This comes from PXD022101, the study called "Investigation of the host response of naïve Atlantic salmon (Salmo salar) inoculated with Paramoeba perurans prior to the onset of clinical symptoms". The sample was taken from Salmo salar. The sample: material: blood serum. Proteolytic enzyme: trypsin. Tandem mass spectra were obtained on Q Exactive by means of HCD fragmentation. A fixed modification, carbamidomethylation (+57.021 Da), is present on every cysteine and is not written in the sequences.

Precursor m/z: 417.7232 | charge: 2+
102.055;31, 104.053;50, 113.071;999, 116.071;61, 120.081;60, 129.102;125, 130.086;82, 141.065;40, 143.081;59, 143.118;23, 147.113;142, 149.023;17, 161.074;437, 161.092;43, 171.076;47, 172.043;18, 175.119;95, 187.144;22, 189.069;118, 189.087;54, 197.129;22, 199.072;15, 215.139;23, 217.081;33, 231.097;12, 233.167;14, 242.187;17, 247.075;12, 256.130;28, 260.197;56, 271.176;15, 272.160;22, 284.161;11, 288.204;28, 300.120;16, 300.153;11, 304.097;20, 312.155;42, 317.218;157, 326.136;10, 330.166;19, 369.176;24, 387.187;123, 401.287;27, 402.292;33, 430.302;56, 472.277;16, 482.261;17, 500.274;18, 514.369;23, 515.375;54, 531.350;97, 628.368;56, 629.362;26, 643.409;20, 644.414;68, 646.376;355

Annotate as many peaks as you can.
147.113 y1 +K; 260.197 y2 +L; 317.218 y3 +G; 430.302 y4 +L; 531.350 y5 +T; 646.376 y6 +D; 189.069 b2 +GM; 304.097 b3 +D; 129.102 y1-H2O; 130.086 y1-NH3; 242.187 y2-H2O; 628.368 y6-H2O; 161.074 a2; 187.144 int. TL-CO; 189.087 int. DT-CO; 197.129 int. TL-H2O; 199.072 int. DT-H2O; 215.139 int. TL; 217.081 int. DT; 247.075 int. MD; 272.160 int. TLG; 312.155 int. DTL-H2O; 330.166 int. DTL; 387.187 int. DTLG; 104.053 imm M

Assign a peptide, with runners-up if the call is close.
#1 GMDTLGLK - 0.99

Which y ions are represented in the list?
y1, y2, y3, y4, y5 and y6.

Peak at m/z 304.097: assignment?
mz=304.097; ion=b3; description=the first 3 residues (GMD), charge 1+

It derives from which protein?
Beta-2-glycoprotein 1 (LOC106585643, A0A1S3PIP9), residues 33 to 40 (not unique: other genes encoding it, 1).